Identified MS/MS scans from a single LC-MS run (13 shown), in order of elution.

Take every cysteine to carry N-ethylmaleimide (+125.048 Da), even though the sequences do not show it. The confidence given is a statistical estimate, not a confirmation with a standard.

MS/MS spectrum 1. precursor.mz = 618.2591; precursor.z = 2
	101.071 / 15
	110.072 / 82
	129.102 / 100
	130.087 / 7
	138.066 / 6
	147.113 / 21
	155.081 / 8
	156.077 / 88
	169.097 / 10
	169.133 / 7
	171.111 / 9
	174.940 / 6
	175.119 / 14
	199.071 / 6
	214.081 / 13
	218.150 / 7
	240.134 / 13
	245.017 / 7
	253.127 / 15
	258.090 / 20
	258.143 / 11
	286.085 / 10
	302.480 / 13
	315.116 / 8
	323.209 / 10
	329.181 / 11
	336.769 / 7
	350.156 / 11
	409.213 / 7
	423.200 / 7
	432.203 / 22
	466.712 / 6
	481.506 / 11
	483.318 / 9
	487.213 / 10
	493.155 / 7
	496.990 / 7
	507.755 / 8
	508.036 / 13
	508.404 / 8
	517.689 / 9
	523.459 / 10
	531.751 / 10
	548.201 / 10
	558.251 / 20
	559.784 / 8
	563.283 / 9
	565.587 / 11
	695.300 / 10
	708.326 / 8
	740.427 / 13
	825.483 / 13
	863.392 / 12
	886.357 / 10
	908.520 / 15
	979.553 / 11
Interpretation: GCSPAHAHGHH 99%
Fragment assignments: 156.077: y1, 110.072: immonium H, 432.203: y8²⁺, 258.090: a2, 558.251: y5, 863.392: y8, 350.156: y3, 286.085: b2, 695.300: y6, 886.357: b8, 487.213: y4, 466.712: y9-H2O²⁺, 138.066: y1-H2O
Apparently also in the isolation window: KEAPAPPKAEAK, charge 2, m/z 618.85; its peaks: 147.113: y1, 218.150: y2, 258.143: b2, 329.181: b3, 740.427: y7, 908.520: y9, 979.553: y10

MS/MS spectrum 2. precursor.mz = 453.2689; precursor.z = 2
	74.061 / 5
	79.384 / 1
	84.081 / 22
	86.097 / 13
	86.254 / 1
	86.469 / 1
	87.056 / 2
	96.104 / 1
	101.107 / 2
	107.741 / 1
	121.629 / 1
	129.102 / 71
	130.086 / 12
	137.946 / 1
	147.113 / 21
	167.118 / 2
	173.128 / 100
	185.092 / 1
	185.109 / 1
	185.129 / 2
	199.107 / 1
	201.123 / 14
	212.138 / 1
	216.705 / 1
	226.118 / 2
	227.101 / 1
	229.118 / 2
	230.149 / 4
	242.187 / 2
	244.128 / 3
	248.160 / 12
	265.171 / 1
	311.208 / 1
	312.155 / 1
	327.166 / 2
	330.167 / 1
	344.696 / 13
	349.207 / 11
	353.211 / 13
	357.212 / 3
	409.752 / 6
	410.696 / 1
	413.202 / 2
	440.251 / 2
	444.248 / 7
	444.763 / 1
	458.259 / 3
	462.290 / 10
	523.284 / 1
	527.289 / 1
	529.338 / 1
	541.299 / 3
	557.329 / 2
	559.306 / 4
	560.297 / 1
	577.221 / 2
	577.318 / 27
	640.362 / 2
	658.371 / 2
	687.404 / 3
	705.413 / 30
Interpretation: SLKDITTK 99%
Fragment assignments: 173.128: a2, 129.102: y1-H2O, 705.413: y6, 577.318: y5, 84.081: immonium K-NH3, 147.113: y1, 201.123: b2, 353.211: y6²⁺, 344.696: y6-NH3²⁺, 86.097: immonium L/I, 130.086: y1-NH3, 248.160: y2, 349.207: y3, 462.290: y4, 444.248: b4, 409.752: y7²⁺, 74.061: immonium T, 559.306: y5-H2O, 230.149: y2-H2O, 357.212: int LKD, 458.259: int KDIT, 687.404: y6-H2O, 244.128: int KD, 557.329: b5, 101.107: immonium K, 229.118: int DI, 242.187: int LK, 640.362: b6-H2O, 658.371: b6, 529.338: a5, 330.167: int DIT, 560.297: y5-NH3, 311.208: b3-H2O, 312.155: int DIT-H2O

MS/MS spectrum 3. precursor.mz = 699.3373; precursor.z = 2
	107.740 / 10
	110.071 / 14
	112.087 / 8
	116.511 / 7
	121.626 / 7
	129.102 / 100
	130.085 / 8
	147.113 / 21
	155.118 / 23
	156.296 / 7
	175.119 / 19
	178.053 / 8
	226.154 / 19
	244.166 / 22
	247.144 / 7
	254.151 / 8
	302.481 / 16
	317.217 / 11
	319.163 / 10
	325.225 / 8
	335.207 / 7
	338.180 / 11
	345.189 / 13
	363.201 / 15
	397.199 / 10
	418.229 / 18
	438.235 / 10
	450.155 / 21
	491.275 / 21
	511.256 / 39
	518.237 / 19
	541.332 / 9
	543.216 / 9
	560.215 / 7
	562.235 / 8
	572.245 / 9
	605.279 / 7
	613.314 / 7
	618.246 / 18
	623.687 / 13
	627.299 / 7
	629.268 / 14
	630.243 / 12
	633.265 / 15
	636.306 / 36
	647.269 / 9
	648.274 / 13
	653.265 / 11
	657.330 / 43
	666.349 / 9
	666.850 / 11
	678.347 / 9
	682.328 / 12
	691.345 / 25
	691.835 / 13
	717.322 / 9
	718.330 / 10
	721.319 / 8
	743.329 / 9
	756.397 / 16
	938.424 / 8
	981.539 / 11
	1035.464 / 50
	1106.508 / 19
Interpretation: KYAPGYNADVGDK 99%
Fragment assignments: 129.102: y1-H2O, 1035.464: y10, 147.113: y1, 518.237: y10²⁺, 1106.508: y11, 418.229: y4, 363.201: b3, 345.189: b3-H2O, 319.163: y3, 718.330: y7, 938.424: y9, 130.085: y1-NH3, 335.207: a3

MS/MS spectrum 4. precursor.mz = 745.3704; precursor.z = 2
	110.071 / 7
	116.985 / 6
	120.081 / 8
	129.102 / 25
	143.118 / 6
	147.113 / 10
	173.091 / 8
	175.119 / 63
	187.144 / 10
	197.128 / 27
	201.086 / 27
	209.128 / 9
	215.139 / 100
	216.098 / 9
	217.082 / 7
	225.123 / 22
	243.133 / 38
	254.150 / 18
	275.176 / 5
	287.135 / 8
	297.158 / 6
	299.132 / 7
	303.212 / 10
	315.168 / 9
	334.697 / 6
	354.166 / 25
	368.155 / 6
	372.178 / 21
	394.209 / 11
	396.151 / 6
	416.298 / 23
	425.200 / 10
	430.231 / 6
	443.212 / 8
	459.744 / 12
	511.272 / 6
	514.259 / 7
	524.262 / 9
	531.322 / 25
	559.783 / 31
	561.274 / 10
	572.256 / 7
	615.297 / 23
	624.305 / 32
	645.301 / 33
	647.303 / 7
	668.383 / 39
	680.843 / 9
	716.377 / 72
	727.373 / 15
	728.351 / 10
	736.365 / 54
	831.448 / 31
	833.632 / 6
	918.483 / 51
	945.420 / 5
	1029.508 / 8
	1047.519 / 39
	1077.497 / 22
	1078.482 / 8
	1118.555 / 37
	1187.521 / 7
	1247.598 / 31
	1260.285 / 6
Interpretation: ELEAESYHDIKR 99%
Fragment assignments: 215.139: a2, 175.119: y1, 736.365: precursor-H2O²⁺, 918.483: y7, 668.383: y5, 1047.519: y8, 243.133: b2, 1118.555: y9, 624.305: y10²⁺, 1247.598: y10, 831.448: y6, 559.783: y9²⁺, 201.086: int EA, 354.166: b3-H2O, 531.322: y4, 416.298: y3, 615.297: y10-H2O²⁺, 225.123: b2-H2O, 372.178: b3, 459.744: y7²⁺, 303.212: y2, 425.200: b4-H2O, 524.262: y8²⁺, 680.843: y11²⁺, 173.091: int EA-CO, 443.212: b4, 1029.508: y8-H2O, 1187.521: b10, 110.071: immonium H, 217.082: int ES, 572.256: b5

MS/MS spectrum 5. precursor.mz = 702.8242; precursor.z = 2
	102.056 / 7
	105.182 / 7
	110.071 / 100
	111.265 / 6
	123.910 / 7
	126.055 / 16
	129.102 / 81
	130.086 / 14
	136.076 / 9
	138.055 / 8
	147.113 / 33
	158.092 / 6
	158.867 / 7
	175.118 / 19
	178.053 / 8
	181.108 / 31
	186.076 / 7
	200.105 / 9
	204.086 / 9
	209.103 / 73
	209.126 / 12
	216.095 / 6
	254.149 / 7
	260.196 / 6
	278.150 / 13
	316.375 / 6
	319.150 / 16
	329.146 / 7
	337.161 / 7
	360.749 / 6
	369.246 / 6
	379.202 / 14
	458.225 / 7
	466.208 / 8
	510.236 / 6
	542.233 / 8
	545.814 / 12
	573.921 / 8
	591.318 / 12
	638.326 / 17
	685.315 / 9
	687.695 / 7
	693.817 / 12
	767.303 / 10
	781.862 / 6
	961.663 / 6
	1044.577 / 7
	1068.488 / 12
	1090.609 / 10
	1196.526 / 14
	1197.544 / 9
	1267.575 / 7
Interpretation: HAQEWDKMTMK 99%
Fragment assignments: 110.071: immonium H, 129.102: y1-H2O, 209.103: b2, 147.113: y1, 181.108: a2, 638.326: y5, 319.150: b3-H2O, 130.086: y1-NH3, 1196.526: y9, 379.202: y3, 278.150: y2, 1068.488: y8, 693.817: precursor-H2O²⁺, 767.303: b6, 466.208: b4, 1267.575: y10, 102.056: immonium E, 337.161: b3, 329.146: int AQE, 510.236: y4

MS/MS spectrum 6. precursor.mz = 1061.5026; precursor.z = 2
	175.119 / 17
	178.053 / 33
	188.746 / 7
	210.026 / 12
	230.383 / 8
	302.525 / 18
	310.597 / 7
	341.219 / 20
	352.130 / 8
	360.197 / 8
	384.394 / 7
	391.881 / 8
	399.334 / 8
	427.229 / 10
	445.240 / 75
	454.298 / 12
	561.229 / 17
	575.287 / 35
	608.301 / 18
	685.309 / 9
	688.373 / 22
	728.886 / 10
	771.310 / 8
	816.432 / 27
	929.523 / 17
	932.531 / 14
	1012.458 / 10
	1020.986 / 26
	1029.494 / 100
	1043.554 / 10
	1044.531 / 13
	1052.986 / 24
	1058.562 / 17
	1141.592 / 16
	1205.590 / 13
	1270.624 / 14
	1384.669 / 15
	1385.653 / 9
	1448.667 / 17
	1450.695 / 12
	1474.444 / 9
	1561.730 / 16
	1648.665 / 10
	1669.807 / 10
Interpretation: KMEGDLNEM(+15.99)EIQLSQANR 99%
Fragment assignments: 1029.494: precursor-CH4SO²⁺, 575.287: y5, 816.432: y7, 1052.986: precursor-NH3²⁺, 688.373: y6, 929.523: y8, 1058.562: y9, 1448.667: y12, 561.229: b5, 175.119: y1, 1141.592: y10-CH4SO, 1384.669: y12-CH4SO, 1205.590: y10, 1669.807: y15-CH4SO, 360.197: y3

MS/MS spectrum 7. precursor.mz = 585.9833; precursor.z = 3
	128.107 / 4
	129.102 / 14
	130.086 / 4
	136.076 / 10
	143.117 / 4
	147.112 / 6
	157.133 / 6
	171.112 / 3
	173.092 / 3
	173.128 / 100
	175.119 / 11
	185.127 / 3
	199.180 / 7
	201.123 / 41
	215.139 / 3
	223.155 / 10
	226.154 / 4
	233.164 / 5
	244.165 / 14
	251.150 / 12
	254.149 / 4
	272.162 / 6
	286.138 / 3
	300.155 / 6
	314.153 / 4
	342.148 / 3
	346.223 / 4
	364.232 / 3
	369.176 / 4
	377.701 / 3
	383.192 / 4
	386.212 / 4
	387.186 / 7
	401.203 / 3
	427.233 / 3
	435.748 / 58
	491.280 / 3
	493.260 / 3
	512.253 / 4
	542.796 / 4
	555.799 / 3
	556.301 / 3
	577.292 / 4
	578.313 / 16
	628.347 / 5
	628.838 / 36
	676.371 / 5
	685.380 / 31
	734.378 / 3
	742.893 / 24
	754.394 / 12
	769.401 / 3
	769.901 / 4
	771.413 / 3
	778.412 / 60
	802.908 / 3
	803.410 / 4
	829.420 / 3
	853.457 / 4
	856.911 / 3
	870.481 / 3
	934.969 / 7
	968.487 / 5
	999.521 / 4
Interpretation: SLADLTAVDVPTRQNR 99%
Fragment assignments: 173.128: a2, 778.412: y14²⁺, 435.748: y7²⁺, 201.123: b2, 628.838: y11²⁺, 685.380: y12²⁺, 742.893: y13²⁺, 578.313: y10²⁺, 244.165: a3, 754.394: y6-NH3, 175.119: y1, 387.186: b4, 272.162: b3, 157.133: int LA-CO, 300.155: int LAD, 968.487: y8-NH3, 676.371: y12-H2O²⁺, 143.117: int AV-CO, 853.457: y7-NH3, 769.901: y14-NH3²⁺, 386.212: y6²⁺, 542.796: y9²⁺, 254.149: b3-H2O, 369.176: b4-H2O, 734.378: y13-NH3²⁺, 427.233: y7-NH3²⁺, 185.127: int LA, 377.701: y6-NH3²⁺, 173.092: int TA, 401.203: int ADLT, 171.112: int AV, 215.139: int LT, 769.401: y14-H2O²⁺, 870.481: y7, 286.138: int AVD, 493.260: y8²⁺

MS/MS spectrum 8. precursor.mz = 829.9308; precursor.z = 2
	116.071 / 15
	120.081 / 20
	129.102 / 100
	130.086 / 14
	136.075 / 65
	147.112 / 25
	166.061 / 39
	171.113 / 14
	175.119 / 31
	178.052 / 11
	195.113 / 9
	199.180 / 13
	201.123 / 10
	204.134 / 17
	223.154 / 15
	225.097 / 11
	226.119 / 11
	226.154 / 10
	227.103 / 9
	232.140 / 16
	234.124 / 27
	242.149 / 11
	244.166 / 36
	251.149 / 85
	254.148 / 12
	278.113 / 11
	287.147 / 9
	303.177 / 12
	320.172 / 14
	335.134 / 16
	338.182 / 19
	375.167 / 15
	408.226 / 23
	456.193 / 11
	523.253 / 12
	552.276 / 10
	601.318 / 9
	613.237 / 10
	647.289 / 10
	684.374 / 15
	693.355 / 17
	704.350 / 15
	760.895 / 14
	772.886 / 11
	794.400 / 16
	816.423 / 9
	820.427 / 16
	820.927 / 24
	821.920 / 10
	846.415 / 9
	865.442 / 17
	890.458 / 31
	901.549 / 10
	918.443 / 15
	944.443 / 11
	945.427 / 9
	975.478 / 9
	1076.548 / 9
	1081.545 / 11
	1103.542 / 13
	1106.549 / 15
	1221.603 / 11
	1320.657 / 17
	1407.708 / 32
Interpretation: IHSVDLQATGLDGFGK as its M+1 isotope 90%
Fragment assignments: 129.102: y1-H2O, 251.149: b2, 1407.708: y14, 147.112: y1, 820.927: precursor-NH3²⁺, 408.226: y4, 120.081: immonium F, 338.182: b3, 204.134: y2, 693.355: y7, 865.442: y9, 1320.657: y13, 794.400: y8, 820.427: precursor-H2O²⁺, 223.154: a2, 704.350: y14²⁺, 320.172: b3-H2O, 130.086: y1-NH3, 523.253: y5, 1221.603: y12, 772.886: y15²⁺, 552.276: b5, 975.478: y10-H2O

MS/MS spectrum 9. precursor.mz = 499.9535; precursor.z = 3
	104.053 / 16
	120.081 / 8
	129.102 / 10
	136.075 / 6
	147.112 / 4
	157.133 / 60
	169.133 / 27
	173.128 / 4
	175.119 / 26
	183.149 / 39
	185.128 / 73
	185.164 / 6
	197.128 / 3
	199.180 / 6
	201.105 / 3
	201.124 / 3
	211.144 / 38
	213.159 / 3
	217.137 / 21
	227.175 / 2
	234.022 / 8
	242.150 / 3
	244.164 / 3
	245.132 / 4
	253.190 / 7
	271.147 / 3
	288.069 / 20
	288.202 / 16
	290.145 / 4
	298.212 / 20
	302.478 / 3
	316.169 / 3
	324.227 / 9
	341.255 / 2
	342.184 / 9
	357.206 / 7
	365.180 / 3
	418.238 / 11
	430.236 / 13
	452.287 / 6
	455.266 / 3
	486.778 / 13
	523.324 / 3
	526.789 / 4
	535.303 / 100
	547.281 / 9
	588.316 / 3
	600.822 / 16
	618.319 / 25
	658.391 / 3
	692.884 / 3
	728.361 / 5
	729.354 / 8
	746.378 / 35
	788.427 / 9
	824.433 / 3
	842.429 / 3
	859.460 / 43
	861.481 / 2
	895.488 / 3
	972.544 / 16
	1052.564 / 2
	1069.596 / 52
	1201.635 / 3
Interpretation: IALMPLLQAEKDR 99%
Fragment assignments: 535.303: y9²⁺, 185.128: b2, 157.133: a2, 1069.596: y9, 859.460: y7, 183.149: int PL-CO, 211.144: int PL, 746.378: y6, 175.119: y1, 618.319: y5, 217.137: int LM-CO, 298.212: b3, 600.822: y10²⁺, 972.544: y8, 104.053: immonium M, 486.778: y8²⁺, 430.236: y7²⁺, 418.238: y3, 342.184: int LMP, 324.227: int PLL, 547.281: y4, 729.354: y6-NH3, 199.180: int LL-CO, 452.287: int PLLQ, 728.361: y6-H2O, 526.789: y9-NH3²⁺, 245.132: int LM, 290.145: y2, 455.266: int LMPL, 316.169: int ALM, 842.429: y7-NH3, 242.150: int LQ, 365.180: y6-NH3²⁺, 523.324: int PLLQA, 692.884: y12²⁺, 227.175: int LL, 1052.564: y9-NH3

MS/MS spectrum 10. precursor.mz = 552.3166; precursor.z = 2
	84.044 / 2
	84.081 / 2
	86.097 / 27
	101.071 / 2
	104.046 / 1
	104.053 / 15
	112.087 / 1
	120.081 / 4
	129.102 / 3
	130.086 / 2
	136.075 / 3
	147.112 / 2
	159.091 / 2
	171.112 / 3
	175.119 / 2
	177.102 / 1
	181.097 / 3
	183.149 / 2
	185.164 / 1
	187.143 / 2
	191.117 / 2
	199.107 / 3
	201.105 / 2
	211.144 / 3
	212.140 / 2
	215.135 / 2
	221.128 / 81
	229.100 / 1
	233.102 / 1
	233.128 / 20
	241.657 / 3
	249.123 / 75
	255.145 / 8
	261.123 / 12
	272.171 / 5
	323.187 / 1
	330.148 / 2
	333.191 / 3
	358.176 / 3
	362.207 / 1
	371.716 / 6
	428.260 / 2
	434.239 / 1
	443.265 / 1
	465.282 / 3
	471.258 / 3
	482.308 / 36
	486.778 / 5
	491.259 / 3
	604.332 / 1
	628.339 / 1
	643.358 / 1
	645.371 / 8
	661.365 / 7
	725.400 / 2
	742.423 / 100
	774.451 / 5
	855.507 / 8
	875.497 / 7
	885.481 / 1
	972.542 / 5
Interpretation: TFIPYPLPR 99%
Fragment assignments: 742.423: y6, 221.128: a2, 249.123: b2, 482.308: y4, 86.097: immonium L/I, 233.128: int PY-CO, 261.123: int PY, 855.507: y7, 645.371: y5, 255.145: y2-NH3, 371.716: y6²⁺, 272.171: y2, 120.081: immonium F, 211.144: int IP, 241.657: y4²⁺, 136.075: immonium Y, 465.282: y4-NH3, 358.176: int PYP, 471.258: int IPYP, 725.400: y6-NH3, 183.149: int IP-CO, 175.119: y1, 428.260: y7²⁺, 323.187: y5²⁺, 362.207: b3, 112.087: immonium R-NH3, 628.339: y5-NH3

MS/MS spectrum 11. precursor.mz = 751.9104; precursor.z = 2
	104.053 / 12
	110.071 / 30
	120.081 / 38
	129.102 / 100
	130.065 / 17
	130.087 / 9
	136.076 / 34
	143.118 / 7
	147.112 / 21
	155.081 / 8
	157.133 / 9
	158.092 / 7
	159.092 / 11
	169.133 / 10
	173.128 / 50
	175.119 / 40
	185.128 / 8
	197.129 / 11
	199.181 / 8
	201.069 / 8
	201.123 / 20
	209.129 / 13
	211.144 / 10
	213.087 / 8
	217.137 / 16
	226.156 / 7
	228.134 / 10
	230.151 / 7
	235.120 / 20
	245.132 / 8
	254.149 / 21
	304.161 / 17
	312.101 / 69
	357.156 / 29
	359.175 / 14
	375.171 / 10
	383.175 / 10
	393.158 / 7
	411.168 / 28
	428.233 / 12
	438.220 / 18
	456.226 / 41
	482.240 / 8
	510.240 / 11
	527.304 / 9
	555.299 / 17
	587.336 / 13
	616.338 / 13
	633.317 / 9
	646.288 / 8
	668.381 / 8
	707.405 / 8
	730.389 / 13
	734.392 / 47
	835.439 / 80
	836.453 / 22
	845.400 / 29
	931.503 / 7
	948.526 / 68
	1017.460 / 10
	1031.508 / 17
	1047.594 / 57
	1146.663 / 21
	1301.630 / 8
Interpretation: CKVVITFNQGLR 99%
Fragment assignments: 835.439: y7, 948.526: y8, 1047.594: y9, 734.392: y6, 456.226: b3, 175.119: y1, 120.081: immonium F, 357.156: b2, 1146.663: y10, 438.220: b3-H2O, 555.299: b4, 587.336: y5, 428.233: a3, 527.304: a4, 668.381: b5, 201.069: a1, 931.503: y8-NH3, 158.092: y1-NH3

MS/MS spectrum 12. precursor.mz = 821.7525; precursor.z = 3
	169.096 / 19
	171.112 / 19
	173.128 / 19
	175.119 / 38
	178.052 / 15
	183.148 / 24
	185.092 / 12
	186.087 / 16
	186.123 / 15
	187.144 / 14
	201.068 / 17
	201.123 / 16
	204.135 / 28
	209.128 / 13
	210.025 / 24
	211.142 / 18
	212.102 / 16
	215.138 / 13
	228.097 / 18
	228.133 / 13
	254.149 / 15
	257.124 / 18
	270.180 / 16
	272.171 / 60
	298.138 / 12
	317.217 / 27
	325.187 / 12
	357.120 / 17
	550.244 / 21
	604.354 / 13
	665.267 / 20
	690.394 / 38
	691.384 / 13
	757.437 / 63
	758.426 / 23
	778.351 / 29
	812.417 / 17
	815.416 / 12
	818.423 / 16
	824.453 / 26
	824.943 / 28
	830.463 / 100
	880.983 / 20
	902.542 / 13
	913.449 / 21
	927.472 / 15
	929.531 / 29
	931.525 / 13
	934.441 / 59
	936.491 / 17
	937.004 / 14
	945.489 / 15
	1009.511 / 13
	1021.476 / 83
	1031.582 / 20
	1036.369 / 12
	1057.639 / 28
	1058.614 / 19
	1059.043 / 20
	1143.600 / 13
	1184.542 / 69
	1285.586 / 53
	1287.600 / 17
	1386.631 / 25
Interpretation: ASSTCQLTFENVKVPETSVLGK 90%
Fragment assignments: 830.463: y8, 929.531: y9, 1057.639: y10, 204.135: y2, 317.217: y3, 824.453: y15²⁺, 880.983: y16²⁺, 1059.043: y18²⁺, 228.097: b3-H2O, 936.491: y17-NH3²⁺, 270.180: int VLG, 186.123: y2-H2O, 691.384: y13-H2O²⁺
Apparently also in the isolation window: AGQTTYSGVIDCFR, charge 2, m/z 821.88; its peaks: 175.119: y1, 257.124: b3, 550.244: y3, 778.351: y5, 934.441: y7, 1021.476: y8, 1184.542: y9, 1285.586: y10, 1386.631: y11

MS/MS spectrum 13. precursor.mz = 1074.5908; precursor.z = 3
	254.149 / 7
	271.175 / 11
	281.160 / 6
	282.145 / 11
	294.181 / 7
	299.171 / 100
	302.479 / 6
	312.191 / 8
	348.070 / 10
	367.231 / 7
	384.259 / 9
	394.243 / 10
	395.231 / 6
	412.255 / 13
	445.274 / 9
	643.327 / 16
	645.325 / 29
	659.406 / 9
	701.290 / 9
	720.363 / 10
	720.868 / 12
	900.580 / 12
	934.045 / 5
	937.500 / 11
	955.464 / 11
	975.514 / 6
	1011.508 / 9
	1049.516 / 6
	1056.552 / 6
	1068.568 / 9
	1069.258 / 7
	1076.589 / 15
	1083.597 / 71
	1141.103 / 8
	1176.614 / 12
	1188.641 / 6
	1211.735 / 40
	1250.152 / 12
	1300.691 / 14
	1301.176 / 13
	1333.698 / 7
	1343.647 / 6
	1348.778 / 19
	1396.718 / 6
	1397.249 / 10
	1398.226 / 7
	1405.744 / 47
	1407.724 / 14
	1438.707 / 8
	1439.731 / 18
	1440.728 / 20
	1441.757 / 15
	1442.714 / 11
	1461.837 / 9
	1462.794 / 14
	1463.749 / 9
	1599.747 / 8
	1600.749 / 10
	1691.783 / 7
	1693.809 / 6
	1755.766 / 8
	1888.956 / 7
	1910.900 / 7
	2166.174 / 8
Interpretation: QGLLPLTFADPSDYNKIHPVDKLTIQGLK 90%
Fragment assignments: 299.171: b3, 1083.597: y19²⁺, 1405.744: y25²⁺, 1211.735: y11, 1348.778: y12, 1300.691: y23²⁺, 412.255: b4, 900.580: y8, 1176.614: y21²⁺, 1250.152: y22²⁺, 937.500: b17²⁺, 282.145: b3-NH3, 271.175: a3, 1397.249: y25-NH3²⁺, 394.243: b4-H2O, 1068.568: precursor-H2O³⁺, 384.259: a4, 659.406: y6, 445.274: y4, 312.191: int PLT, 1141.103: y20²⁺, 2166.174: y19, 294.181: int PLT-H2O, 281.160: b3-H2O, 395.231: b4-NH3, 1396.718: y25-H2O²⁺, 1056.552: b10, 934.045: y16²⁺

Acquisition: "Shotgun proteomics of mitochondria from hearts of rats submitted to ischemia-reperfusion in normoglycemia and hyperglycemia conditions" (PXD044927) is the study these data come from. The material is from Rattus norvegicus. Conditions of this sample: material: cardiac mitochondria; treatment: ex vivo ischemia-reperfusion; medium: hyperglycemic Krebs-Henseleit buffer. Protein digestion was performed with trypsin. Source instrument: Q Exactive HF.